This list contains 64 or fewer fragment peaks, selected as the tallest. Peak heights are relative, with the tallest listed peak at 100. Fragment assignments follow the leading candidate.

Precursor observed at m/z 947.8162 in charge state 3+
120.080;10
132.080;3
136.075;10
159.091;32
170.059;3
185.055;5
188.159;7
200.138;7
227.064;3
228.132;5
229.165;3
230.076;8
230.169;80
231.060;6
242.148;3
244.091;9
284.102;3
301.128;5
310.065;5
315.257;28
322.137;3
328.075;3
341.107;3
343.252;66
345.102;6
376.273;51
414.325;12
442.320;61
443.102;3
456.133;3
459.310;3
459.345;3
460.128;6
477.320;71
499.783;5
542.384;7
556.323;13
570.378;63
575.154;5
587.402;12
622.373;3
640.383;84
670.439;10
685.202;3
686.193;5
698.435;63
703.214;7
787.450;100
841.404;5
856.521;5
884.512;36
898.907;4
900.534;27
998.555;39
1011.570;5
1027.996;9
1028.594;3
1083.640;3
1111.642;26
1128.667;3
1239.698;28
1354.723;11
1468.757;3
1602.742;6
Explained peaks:
  120.08 immonium F
  136.08 immonium Y
  159.09 immonium W
  200.14 VQ-CO internal
  228.13 VQ internal
  230.08 DN internal
  230.17 intact tag
  231.06 DD internal
  242.15 LQ internal
  244.09 QD internal
  301.13 WN internal
  315.26 a1
  343.25 b1
  345.10 DND internal
  376.27 y1
  414.33 a2
  442.32 b2
  459.31 y2-H2O
  460.13 DNDD internal
  477.32 y2
  542.38 a3
  570.38 b3
  622.37 y3-H2O
  640.38 y3
  670.44 a4
  698.44 b4
  787.45 y4
  856.52 a5
  884.51 b5
  900.53 y5
  998.56 b6
  1011.57 y6-NH3
  1028.59 y6
  1083.64 a7
  1111.64 b7
  1239.70 b8
  1354.72 b9
  1468.76 b10
  1602.74 y11
Best hit: (tmt)-LVQQWNLQDNDDDQLFYTK(tmt) - 99%
Elemental formula: C122[13C]8H195N29[15N]2O40 | Calculated monoisotopic mass: 2840.4387 Da | Error: -4.2 ppm | Share of listed intensity explained: 89% | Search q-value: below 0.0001 | Residues the ladder does not order: none

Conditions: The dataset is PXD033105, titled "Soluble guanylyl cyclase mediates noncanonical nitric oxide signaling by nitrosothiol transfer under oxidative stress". The study covers Mus musculus and Rattus norvegicus. The enzyme used for digestion was trypsin. Tandem mass spectra were obtained on Q Exactive HF.